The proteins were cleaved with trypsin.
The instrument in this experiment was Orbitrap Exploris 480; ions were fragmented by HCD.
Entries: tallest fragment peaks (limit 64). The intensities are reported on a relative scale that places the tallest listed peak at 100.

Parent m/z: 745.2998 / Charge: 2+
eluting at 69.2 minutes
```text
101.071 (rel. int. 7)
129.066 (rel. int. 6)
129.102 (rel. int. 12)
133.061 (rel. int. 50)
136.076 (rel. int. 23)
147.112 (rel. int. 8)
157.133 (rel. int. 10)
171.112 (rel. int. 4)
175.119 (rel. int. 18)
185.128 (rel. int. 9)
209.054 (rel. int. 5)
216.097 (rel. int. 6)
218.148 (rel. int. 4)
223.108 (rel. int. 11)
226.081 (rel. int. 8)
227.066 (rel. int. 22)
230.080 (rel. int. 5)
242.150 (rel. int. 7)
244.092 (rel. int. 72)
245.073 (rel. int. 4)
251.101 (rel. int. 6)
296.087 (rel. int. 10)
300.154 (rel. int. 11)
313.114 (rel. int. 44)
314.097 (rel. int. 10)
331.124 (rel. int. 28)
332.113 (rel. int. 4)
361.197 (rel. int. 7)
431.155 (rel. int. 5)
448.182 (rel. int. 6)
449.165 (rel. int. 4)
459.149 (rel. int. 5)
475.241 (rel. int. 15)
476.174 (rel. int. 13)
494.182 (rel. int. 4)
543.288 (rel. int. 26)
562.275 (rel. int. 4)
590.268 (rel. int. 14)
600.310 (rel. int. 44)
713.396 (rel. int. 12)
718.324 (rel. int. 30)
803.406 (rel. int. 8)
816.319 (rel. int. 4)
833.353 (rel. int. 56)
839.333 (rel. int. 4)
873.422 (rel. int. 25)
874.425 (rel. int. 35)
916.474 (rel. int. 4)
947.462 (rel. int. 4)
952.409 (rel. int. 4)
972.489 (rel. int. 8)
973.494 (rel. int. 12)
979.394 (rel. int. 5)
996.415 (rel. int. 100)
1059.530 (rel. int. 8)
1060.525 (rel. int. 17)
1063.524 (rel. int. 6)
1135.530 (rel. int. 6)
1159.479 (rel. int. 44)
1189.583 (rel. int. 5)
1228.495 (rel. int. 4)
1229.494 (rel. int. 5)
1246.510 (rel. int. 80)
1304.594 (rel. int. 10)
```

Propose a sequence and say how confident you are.
DQSYYDQDNWR, probability 99%

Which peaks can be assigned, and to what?
996.42 y7+; 1246.51 y9+; 244.09 b2+; 833.35 y6+; 313.11 b3-H2O+; 1159.48 y8+; 718.32 y5+; 331.12 b3+; 136.08 Y immonium; 227.07 b2-NH3+; 175.12 y1+; 475.24 y3+; 590.27 y4+; 476.17 b4-H2O+; 223.11 SY-CO internal; 314.10 b3-NH3+; 226.08 b2-H2O+; 361.20 y2+; 101.07 Q immonium; 251.10 SY internal; 216.10 a2+; 979.39 y7-NH3+; 1229.49 y9-NH3+; 1228.50 y9-H2O+; 494.18 b4+; 816.32 y6-NH3+
Probably mixed in: LADESVC(cam)IGPPSSR (2+, m/z 744.36): 185.13 b2+; 300.15 b3+; 543.29 y5+; 600.31 y6+; 713.40 y7+; 873.42 y8+; 972.49 y9+; 1059.53 y10+